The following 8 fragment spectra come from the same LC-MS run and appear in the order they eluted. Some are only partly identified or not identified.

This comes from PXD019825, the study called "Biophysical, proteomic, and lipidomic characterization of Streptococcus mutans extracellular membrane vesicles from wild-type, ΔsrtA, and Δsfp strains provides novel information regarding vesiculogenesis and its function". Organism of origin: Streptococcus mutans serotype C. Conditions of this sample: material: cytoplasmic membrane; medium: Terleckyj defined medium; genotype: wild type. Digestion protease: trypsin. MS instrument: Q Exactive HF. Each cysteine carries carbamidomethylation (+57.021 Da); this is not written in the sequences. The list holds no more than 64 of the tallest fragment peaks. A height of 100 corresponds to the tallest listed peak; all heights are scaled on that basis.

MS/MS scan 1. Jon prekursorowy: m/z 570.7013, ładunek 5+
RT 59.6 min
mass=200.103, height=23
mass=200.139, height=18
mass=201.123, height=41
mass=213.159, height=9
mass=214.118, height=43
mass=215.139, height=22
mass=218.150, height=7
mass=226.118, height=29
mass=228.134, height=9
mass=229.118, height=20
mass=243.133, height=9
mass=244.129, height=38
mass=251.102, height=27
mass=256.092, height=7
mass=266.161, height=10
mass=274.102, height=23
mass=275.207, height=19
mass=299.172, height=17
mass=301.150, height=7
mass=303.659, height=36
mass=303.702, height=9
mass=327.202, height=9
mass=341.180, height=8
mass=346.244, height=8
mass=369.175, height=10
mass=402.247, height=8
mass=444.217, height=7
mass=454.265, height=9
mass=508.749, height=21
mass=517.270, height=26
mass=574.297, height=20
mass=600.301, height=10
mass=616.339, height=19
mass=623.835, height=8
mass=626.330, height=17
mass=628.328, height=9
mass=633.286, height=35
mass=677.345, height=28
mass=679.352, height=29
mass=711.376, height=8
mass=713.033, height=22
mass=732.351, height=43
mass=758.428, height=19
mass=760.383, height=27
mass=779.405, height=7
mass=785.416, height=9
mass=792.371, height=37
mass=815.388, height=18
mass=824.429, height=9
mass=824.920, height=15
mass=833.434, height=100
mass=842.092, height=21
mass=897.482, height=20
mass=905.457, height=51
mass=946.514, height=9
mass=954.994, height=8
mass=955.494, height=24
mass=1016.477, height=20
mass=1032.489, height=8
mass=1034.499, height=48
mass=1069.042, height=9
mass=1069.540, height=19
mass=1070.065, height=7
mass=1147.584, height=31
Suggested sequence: no confident match

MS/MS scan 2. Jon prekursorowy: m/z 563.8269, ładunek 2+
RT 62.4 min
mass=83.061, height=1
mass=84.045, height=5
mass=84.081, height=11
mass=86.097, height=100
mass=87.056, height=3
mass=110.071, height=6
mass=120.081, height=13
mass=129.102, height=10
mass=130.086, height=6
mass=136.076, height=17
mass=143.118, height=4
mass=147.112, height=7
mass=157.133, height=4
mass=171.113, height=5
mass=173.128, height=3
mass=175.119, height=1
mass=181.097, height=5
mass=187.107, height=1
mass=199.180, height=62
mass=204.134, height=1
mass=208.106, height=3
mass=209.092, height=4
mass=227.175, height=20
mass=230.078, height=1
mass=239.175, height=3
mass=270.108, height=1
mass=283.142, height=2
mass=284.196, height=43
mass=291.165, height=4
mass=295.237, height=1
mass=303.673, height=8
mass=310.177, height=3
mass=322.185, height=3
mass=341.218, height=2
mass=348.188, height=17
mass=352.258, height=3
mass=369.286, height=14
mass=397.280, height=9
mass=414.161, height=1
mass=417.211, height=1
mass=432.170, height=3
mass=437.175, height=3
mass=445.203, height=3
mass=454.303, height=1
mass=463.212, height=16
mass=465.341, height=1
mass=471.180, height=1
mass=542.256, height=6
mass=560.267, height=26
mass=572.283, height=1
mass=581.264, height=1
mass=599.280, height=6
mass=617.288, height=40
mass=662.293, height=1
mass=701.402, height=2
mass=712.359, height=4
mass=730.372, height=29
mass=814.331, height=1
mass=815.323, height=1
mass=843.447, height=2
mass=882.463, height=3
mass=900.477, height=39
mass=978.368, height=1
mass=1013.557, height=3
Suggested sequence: IIGLLGPN[+0.9840]GSGK
ID confidence: very strong
Modifications: deamidation on N8
Chemical formula: C50H87N13O16
Protein's organism: Streptococcus mutans
Peak annotations:
mz,ion
86.097,imm(L/I)
199.180,a2
284.196,b3
617.288,y7
900.477,y10
730.372,y8
560.267,y6
227.175,b2
348.188,y4
463.212,y5
369.286,a4
84.081,imm(K-NH3)
129.102,y1-H2O
397.280,b4
147.112,y1
599.280,y7-H2O
542.256,y6-H2O
130.086,y1-NH3
171.113,internal IG
291.165,y3
712.359,y8-H2O
143.118,internal IG-CO
1013.557,y11
882.463,y10-H2O
445.203,y5-H2O
843.447,y9
341.218,internal GLLG
204.134,y2
414.161,internal PN[+0.9840]GSG
270.108,internal GPN[+0.9840]
187.107,y2-NH3

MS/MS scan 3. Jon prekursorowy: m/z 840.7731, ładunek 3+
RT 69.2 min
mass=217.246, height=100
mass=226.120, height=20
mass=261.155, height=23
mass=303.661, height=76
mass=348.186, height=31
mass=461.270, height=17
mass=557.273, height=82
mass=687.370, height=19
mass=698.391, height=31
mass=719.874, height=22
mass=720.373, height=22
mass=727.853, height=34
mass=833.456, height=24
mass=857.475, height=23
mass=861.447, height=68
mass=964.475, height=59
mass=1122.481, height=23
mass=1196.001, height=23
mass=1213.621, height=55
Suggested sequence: RLSGGGAVYHDLNNLNYTIISNK isolated at M+1
ID confidence: strong
Modifications: none
Chemical formula: C110H175N33O35
Protein's organism: Streptococcus mutans
Peak annotations:
mz,ion
557.273,b11++
861.447,b9
964.475,b18-H2O++
727.853,b14++
698.391,b8
348.186,y3
833.456,a9
261.155,y2
461.270,y4

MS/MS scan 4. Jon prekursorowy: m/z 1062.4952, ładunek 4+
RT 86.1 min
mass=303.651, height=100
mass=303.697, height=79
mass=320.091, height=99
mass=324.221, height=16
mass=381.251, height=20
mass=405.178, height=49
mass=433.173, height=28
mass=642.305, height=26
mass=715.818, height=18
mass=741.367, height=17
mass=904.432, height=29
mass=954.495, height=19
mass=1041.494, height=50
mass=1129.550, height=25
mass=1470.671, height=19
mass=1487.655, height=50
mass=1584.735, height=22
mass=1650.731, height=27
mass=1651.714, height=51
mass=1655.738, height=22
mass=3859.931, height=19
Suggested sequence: DM[+15.9949]GLTQPILGPDGFNDEKYVEGAGAANTN[+0.9840]NVHYVSGYSTK
ID confidence: very weak
Other possibilities: DM[+15.9949]GLTQPILGPDGFNDEKYVEGAGAANTNN[+0.9840]VHYVSGYSTK, very weak; DM[+15.9949]GLTQPILGPDGFNDEKYVEGAGAAN[+0.9840]TNNVHYVSGYSTK, very weak
Too few site-determining ions to place the modification firmly.
Peak annotations, assuming the first:
mz,ion
320.091,b3
1041.494,y9
405.178,a4
904.432,y8
433.173,b4
642.305,y6
1655.738,y15
1584.735,y14
1470.671,y13
741.367,y7

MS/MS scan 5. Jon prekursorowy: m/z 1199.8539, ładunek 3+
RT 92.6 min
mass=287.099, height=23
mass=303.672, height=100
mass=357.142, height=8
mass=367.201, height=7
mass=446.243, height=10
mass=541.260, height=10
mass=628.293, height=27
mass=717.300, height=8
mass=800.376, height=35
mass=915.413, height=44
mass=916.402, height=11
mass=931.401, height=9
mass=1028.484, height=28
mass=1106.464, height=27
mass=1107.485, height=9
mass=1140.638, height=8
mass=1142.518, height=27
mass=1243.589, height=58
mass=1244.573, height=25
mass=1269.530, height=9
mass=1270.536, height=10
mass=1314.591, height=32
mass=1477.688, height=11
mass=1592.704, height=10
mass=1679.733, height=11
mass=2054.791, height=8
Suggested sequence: DNGLSKGN[+0.9840]GFDYFQSASESDYATNLDTASSSGYK
ID confidence: strong
Modifications: deamidation on N8
Chemical formula: C153H221N39O62
Protein's organism: Streptococcus mutans
Peak annotations:
mz,ion
1243.589,y12
915.413,y9
800.376,y8
1314.591,y13
1028.484,y10
1106.464,b11
1142.518,y11
628.293,y6
287.099,b3
1679.733,y16
1477.688,y14
541.260,y5
1270.536,b12 13C
1592.704,y15
1269.530,b12
367.201,y3

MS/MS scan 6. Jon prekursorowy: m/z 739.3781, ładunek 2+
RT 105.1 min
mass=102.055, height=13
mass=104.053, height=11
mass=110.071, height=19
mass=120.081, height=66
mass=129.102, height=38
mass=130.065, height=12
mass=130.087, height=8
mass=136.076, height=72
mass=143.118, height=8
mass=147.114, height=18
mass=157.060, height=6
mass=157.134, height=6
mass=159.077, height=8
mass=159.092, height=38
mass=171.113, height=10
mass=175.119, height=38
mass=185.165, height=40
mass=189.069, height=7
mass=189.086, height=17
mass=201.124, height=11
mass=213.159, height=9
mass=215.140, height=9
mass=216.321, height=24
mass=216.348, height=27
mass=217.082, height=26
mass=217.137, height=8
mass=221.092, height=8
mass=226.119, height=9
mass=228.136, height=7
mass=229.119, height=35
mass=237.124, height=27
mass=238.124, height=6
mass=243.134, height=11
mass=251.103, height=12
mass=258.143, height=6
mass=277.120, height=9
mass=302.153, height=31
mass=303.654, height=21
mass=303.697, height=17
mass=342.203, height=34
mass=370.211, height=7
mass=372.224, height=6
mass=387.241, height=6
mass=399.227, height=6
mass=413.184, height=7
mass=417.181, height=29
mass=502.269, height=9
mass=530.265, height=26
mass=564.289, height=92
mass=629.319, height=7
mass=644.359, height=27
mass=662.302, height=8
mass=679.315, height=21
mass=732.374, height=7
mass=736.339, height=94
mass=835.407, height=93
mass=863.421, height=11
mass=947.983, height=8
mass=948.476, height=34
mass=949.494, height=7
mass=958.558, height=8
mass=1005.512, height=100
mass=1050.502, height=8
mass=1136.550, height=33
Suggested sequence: LDIMGIVGN[+0.9840]GANFR
ID confidence: very strong
Modifications: deamidation on N9
Chemical formula: C64H104N18O20S
Protein's organism: Streptococcus mutans
Peak annotations:
mz,ion
1005.512,y10
736.339,y7
835.407,y8
564.289,y5
120.081,imm(F)
185.165,internal IV-CO
175.119,y1
229.119,b2
342.203,b3
1136.550,y11
302.153,internal IMG
417.181,internal DIMG
530.265,b5
679.315,y6
201.124,a2
104.053,imm(M)
171.113,internal GI
213.159,internal IV
502.269,a5
143.118,internal GI-CO
189.069,internal MG

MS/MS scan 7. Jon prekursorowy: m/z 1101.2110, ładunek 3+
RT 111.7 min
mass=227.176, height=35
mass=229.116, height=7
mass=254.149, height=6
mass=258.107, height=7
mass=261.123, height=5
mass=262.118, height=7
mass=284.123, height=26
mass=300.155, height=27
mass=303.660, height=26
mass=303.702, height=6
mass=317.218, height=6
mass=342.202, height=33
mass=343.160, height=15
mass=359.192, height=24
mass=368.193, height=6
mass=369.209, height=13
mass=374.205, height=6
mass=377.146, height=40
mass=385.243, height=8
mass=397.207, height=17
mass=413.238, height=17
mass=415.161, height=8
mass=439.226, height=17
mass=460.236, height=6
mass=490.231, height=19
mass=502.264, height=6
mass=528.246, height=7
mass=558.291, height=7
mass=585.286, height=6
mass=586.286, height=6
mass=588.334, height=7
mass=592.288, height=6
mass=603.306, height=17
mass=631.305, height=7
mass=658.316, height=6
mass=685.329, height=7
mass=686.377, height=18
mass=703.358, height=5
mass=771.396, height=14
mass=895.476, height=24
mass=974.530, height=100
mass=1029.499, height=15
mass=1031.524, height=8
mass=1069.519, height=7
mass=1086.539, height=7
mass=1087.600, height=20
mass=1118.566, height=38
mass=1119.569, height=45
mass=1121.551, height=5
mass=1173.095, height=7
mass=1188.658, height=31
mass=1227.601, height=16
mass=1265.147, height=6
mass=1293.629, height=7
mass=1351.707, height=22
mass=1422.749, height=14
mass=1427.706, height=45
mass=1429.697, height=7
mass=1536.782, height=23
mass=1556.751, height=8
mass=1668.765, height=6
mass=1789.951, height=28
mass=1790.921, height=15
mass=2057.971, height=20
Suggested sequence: ILFNDIMPADLPYLQEPNNANLTDKTPDK isolated at M+1
ID confidence: weak
Other possibilities: ILFN[+0.9840]DIMPADLPYLQEPNNANLTDKTPDK, very weak
Peak annotations, assuming the first:
mz,ion
1427.706,y13
227.176,b2
359.192,y3
2057.971,y18
603.306,b5
1227.601,y22++
1029.499,y18++
1031.524,y9
1556.751,y14
588.334,y5
586.286,b5-NH3
460.236,y4
703.358,y6

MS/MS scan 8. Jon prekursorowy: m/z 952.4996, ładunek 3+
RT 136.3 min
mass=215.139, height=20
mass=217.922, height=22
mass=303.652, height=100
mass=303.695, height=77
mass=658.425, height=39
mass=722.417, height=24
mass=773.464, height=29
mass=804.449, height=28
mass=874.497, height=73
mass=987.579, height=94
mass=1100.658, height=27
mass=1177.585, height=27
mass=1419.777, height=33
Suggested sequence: NGPLAGLVTVNDDEDIMIITDTGVIIR isolated at M+1
ID confidence: weak
Peak annotations:
mz,ion
987.579,y9
874.497,y8
658.425,y6
1100.658,y10
722.417,b8
215.139,internal IT